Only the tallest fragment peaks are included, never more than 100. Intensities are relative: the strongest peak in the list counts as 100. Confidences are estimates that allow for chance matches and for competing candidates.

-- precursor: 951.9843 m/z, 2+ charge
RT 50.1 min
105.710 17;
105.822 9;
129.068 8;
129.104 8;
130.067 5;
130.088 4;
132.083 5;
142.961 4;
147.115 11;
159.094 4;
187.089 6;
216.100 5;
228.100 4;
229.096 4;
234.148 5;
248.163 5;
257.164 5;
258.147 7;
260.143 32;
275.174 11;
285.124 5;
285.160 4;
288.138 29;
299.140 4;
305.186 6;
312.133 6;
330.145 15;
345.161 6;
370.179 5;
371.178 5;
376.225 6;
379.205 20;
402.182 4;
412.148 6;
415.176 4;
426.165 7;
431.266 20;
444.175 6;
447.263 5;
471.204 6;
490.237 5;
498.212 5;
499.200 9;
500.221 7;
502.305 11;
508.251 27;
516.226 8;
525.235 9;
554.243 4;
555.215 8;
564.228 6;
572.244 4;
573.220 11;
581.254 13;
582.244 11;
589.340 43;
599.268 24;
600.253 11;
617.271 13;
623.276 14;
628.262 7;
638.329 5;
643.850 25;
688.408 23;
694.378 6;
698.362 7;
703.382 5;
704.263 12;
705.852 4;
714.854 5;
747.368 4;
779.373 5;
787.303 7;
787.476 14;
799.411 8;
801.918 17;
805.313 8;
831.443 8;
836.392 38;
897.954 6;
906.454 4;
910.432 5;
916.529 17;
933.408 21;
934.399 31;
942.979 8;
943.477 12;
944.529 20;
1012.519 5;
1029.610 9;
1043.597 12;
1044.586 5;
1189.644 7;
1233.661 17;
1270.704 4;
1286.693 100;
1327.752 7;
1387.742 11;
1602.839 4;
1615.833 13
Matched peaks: 147.115: y1+ +K, 275.174: y2+ +Q, 431.266: y4+ +GV, 502.305: y5+ +A, 589.340: y6+ +S, 688.408: y7+ +V, 787.476: y8+ +V, 916.529: y9+ +E, 1029.610: y10+ +L, 1189.644: y11+ +C(cam), 1286.693: y12+ +P, 643.850: y12++, 1387.742: y13+ +T, 694.378: y13++, 1615.833: y16+ +GGN, 288.138: b2+ +TW, 345.161: b3+ +G, 402.182: b4+ +G, 516.226: b5+ +N, 617.271: b6+ +T, 129.104: y1-H2O+, 130.088: y1-NH3+, 257.164: y2-H2O+, 258.147: y2-NH3+, 799.411: y16-H2O++, 498.212: b5-H2O+, 499.200: b5-NH3+, 599.268: b6-H2O+, 600.253: b6-NH3+, 260.143: a2+, 942.979: precursor-H2O++, 943.477: precursor-NH3++, 129.068: AG internal, 216.100: NT internal, 229.096: GGN internal, 285.160: GVQ internal, 330.145: GGNT internal, 370.179: GNTP internal, 371.178: PC(cam)L internal, 415.176: WGGN internal, 500.221: PC(cam)LE internal, 698.362: PC(cam)LEVV internal, 159.094: Imm-W
Proposed peptide: TWGGNTPC(cam)LEVVSAGVQK
ID confidence: 99%
Modifications: carbamidomethylation on C8
Formula: C82H131N23O27S
Calculated monoisotopic mass: 1901.9305 Da
Explained intensity: 53%
Backbone bonds with an ion: 15 of 17
Precursor neutral mass: 1901.954 Da
Order not fixed by the main ion series: T1-W2, G15-V16
Likely also present: EATPSNAPILYMHGAFGK, charge 2, m/z 952.48; its peaks: 747.368: y7+, 910.432: y8+, 1233.661: y11+, 1602.839: y15+

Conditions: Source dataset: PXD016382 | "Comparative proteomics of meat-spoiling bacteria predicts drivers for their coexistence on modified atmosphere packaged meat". The peptides come from proteins digested with trypsin. Recorded with HCD fragmentation (instrument: Q Exactive HF-X).